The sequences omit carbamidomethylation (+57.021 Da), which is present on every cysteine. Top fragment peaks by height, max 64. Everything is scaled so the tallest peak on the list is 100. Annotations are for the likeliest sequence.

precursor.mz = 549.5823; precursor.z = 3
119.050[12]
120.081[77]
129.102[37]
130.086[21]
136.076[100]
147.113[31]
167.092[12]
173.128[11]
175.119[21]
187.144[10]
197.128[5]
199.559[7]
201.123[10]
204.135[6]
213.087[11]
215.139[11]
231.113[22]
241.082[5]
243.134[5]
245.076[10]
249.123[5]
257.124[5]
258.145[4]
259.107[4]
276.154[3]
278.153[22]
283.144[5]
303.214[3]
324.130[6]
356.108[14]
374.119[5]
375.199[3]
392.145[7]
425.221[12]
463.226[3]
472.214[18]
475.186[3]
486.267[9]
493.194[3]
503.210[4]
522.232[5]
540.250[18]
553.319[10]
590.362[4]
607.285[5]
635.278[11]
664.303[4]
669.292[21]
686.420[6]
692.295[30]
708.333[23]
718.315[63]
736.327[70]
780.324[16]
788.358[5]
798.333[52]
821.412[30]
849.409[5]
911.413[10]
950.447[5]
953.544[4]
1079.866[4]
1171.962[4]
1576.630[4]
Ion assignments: 147.113: y1 +K | 278.153: y2 +M | 425.221: y3 +F | 540.250: y4 +D | 669.292: y5 +E | 798.333: y6 +E | 911.413: y7 +I | 788.358: y12²⁺ | 472.214: b4 | 635.278: b5 +Y | 736.327: b6 +T | 849.409: b7 +I | 129.102: y1-H2O | 130.086: y1-NH3 | 780.324: y6-H2O | 718.315: b6-H2O | 607.285: a5 | 708.333: a6 | 821.412: a7 | 187.144: TI-CO internal | 197.128: TI-H2O internal | 215.139: TI internal | 243.134: IE internal | 245.076: ED internal | 356.108: EED-H2O internal | 374.119: EED internal | 392.145: EDF internal | 120.081: immonium F | 136.076: immonium Y
Peptide call: AERDYTIEEDFMK, probability 99%
Chemical formula: C71H107N17O26S; Calculated monoisotopic mass: 1645.7294 Da; Matched intensity: 74%; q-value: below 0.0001; Neutral mass: 1645.725 Da

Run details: Source organism: Schistosoma mansoni. Recorded for this sample: material: esophageal fragment; time: adult, 45 days after mouse infection. Protease: trypsin.